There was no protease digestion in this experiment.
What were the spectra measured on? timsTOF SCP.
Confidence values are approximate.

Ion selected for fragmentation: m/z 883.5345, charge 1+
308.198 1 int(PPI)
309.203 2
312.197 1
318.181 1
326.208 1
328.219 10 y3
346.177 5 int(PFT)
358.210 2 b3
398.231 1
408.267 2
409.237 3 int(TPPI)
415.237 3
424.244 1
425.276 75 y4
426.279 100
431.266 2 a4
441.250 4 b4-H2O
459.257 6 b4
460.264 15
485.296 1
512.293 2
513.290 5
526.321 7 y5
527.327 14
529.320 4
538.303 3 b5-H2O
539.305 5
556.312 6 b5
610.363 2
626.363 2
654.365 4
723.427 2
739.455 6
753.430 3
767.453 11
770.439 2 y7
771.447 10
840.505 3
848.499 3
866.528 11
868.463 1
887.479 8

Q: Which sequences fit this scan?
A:
* LPFTPPIV (confident)

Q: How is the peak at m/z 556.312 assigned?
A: That's b5 at m/z 556.312, in other words the first 5 residues (LPFTP), charge 1+.

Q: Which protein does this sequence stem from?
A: Mothers against decapentaplegic homolog 3 (SMAD3, P84022), residues 5 to 12.